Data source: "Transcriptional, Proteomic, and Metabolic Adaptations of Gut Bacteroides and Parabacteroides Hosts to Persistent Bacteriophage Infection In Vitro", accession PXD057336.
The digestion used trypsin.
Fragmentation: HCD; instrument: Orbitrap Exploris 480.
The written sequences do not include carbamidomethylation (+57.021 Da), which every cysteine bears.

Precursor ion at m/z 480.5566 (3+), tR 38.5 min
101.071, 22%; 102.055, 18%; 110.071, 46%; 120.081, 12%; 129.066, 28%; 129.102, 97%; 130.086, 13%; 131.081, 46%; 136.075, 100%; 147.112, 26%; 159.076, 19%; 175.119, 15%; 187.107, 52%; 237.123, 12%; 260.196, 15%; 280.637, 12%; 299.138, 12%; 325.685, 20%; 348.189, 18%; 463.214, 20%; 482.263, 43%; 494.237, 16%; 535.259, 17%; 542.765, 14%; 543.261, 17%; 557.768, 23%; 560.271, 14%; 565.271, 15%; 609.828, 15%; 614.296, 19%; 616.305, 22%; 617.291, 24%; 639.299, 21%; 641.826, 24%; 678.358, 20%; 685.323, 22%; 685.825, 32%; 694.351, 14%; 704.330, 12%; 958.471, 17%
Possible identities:
1. YTNETHGEGYLR	0.60
Annotation: 136.075 (Y immonium) | 110.071 (H immonium) | 102.055 (E immonium) | 175.119 (y1) | 694.351 (y6) | 237.123 (a2)